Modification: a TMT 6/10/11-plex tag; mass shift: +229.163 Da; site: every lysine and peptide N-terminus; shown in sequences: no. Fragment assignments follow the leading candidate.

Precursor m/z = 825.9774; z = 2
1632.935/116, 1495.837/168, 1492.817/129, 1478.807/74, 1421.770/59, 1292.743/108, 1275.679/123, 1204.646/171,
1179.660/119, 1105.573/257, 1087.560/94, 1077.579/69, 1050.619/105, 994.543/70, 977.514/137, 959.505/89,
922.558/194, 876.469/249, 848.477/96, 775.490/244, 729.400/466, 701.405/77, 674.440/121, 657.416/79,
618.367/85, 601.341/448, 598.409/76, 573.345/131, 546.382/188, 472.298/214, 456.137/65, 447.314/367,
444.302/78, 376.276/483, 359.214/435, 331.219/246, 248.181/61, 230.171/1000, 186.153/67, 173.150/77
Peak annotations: 376.28 y1 | 447.31 y2 | 546.38 y3 | 674.44 y4 | 775.49 y5 | 922.56 y6 | 1050.62 y7 | 1179.66 y8 | 1292.74 y9 | 359.21 b1 | 472.30 b2 | 601.34 b3 | 729.40 b4 | 876.47 b5 | 977.51 b6 | 1105.57 b7 | 1204.65 b8 | 1275.68 b9 | 657.42 y4-NH3 | 959.51 b6-H2O | 1087.56 b7-H2O | 331.22 a1 | 444.30 a2 | 573.35 a3 | 701.41 a4 | 848.48 a5 | 1077.58 a7 | 230.17 tag ion
Possible sequences:
1. ELEQFTQVAK: 0.99
Matched intensity: 86%; Backbone bonds with an ion: 9 of 9; Source protein: NADH dehydrogenase [ubiquinone] 1 beta subcomplex subunit 10 (NDUFB10, A0A8C0NYV9); Species: Canis lupus; Neutral mass: 1649.940 Da

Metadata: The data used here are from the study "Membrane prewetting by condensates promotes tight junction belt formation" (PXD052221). This sample is of Canis lupus familiaris origin. Recorded for this sample: strain: MDCK-II. Cleaved with trypsin. Analysis was carried out on Orbitrap Fusion Lumos.